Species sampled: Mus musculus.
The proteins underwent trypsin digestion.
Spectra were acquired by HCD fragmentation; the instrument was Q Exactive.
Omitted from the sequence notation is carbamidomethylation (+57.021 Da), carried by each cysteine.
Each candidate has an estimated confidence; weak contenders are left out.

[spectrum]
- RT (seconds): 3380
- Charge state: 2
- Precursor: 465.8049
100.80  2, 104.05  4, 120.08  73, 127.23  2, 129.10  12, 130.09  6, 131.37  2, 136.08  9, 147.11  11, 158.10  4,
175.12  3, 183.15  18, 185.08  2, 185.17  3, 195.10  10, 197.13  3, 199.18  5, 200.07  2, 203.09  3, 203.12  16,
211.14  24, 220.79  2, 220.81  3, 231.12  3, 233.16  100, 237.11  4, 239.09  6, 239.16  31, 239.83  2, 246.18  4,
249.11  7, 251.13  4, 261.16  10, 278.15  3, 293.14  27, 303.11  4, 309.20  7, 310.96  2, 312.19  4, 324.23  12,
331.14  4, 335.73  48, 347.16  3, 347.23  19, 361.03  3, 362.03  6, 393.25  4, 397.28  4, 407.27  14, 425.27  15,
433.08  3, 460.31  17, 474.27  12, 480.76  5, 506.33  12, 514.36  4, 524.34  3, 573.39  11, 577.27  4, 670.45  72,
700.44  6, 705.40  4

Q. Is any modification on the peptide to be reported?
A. No, none.

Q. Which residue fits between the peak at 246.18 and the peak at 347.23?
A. The distance between the peaks is 101.05, which fits the residue mass of threonine (T), 101.05.

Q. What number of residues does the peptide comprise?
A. 8 amino acid residues.

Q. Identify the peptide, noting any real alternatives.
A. FIPLITVK
Probability correct: 0.99

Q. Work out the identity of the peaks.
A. F immonium = 120.08; y1-18 = 129.10; y1-17 = 130.09; y1 = 147.11; internal IP-28 = 183.15; internal IP = 211.14; a2 = 233.16; y2 = 246.18; b2 = 261.16; internal IPL = 324.23; y6^2 = 335.73; y3 = 347.23; internal PLIT = 425.27; y4 = 460.31; internal PLITV = 524.34; y5 = 573.39; y6 = 670.45

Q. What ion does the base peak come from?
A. m/z 233.16 is labelled a2, which refers to the first 2 residues (FI), charge 1+, minus CO.

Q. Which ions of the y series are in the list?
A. y1, y2, y3, y4, y5 and y6.

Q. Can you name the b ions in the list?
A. b2.

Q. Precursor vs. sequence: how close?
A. m/z (calc) = 465.8048; error = +0.3 ppm.